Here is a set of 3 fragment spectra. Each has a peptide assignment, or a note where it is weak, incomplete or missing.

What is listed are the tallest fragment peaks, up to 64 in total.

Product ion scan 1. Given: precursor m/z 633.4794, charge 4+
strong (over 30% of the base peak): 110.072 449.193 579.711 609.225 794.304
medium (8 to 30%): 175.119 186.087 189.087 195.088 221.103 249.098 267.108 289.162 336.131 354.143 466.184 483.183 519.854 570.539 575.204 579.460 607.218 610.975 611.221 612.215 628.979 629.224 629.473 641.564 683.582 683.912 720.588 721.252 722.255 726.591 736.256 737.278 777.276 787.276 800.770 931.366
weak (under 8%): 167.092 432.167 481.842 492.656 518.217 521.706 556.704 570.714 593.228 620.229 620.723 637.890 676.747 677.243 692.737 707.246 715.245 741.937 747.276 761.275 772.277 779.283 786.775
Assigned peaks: {"175.119": "y1+ +R", "289.162": "y3+ +GG", "449.193": "y4+ +C(+57.02)", "609.225": "y5+ +C(+57.02)", "737.278": "y6+ +Q", "794.304": "y7+ +G", "931.366": "y8+ +H", "466.184": "y8++", "779.283": "y13++", "519.854": "y13+++", "637.890": "y16+++ +C(+57.02)GH", "683.582": "y17+++ +H", "726.591": "y18+++ +E", "772.277": "y19+++ +H", "579.460": "y19++++", "354.143": "b3+ +SEH", "483.183": "b4+ +E", "800.770": "b13++", "641.564": "b16+++ +HGQ", "432.167": "y4-NH3+", "777.276": "y7-NH3+", "336.131": "b3-H2O+", "189.087": "a2+", "628.979": "precursor-H2O++++", "629.224": "precursor-NH3++++", "167.092": "int(GH-CO)", "186.087": "int(GQ)", "195.088": "int(GH)", "249.098": "int(EH-H2O)", "267.108": "int(EH)", "110.072": "imm(H)", "579.711": "y19++++ iso1", "629.473": "precursor-NH3++++ iso1", "683.912": "y17+++ iso1"}
Rank 1: SEHEHC(+57.02)GHGHQHEHGQC(+57.02)C(+57.02)GGR with a calcium ion in place of two protons (+37.947 Da) (unlocalised) (prob. 90%)
Neutral mass: 2529.888 Da

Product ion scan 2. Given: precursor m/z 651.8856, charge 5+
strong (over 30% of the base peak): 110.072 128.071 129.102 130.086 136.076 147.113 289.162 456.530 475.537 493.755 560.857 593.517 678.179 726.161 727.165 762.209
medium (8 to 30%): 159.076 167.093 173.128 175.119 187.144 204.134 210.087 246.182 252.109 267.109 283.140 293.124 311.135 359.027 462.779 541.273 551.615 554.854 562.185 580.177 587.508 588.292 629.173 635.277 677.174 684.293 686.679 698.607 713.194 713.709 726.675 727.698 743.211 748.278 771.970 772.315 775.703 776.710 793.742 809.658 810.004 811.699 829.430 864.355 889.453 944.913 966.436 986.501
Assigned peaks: {"147.113": "y1+ +K", "204.134": "y2+ +G", "167.093": "y3++ +E", "541.273": "y5+ +AH", "684.293": "y11++", "456.530": "y11+++", "698.607": "y17+++", "771.970": "y19+++ +YG", "809.658": "y20+++ +L", "829.430": "b7+", "944.913": "b16++", "129.102": "y1-H2O+", "130.086": "y1-NH3+", "187.144": "a2+", "110.072": "imm(H)", "136.076": "imm(Y)"}
Rank 1: LTNHSLYLYGH(+57.02)C(+57.02)AEGDC(+57.02)REDEHAHEGK (prob. 30%); else something else (prob. 70%)
Neutral mass: 3254.392 Da

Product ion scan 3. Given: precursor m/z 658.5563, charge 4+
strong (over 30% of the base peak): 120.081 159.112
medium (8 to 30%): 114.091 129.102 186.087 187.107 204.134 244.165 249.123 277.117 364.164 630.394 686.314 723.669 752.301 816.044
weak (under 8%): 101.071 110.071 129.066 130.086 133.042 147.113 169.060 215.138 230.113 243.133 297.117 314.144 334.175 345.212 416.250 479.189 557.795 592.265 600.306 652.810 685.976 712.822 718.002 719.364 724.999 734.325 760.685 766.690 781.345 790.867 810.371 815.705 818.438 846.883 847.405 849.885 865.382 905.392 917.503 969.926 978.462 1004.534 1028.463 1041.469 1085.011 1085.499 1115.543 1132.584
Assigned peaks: {"147.113": "y1+ +K", "204.134": "y2+ +G", "364.164": "y3+ +C(+57.02)", "479.189": "y4+ +D", "592.265": "y5+ +L", "752.301": "y6+ +C(+57.02)", "865.382": "y7+ +I", "978.462": "y8+ +L", "1115.543": "y9+ +H", "712.822": "y11++ +H(+57.02)D", "781.345": "y12++ +H", "849.885": "y13++ +H", "1028.463": "y16++ +TQQ", "685.976": "y16+++", "1085.011": "y17++ +L", "723.669": "y17+++", "766.690": "y18+++ +E", "815.705": "y19+++ +F", "187.107": "b2+ +SV", "334.175": "b3+ +F", "129.102": "y1-H2O+", "130.086": "y1-NH3+", "905.392": "y14-NH3++", "159.112": "a2+", "215.138": "int(LT)", "230.113": "int(TQ)", "243.133": "int(EL)", "249.123": "int(FE-CO)", "277.117": "int(FE)", "101.071": "imm(Q)", "110.071": "imm(H)", "120.081": "imm(F)", "133.042": "imm(C(cam))", "686.314": "y16+++ iso1", "816.044": "y19+++ iso1"}
Rank 1: SVFELTQQHHH(+57.02)DHLIC(+57.02)LDC(+57.02)GK (prob. 40%); else SVFELTQQHHHDH(+57.02)LIC(+57.02)LDC(+57.02)GK (prob. 20%); else SVFELTQQHH(+57.02)HDHLIC(+57.02)LDC(+57.02)GK (prob. 5%); else something else (prob. 35%)
Positional isomers that this scan does not fully resolve.
Neutral mass: 2630.196 Da

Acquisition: The sample was digested using trypsin. The instrument was Q Exactive HF, and the fragmentation method was HCD.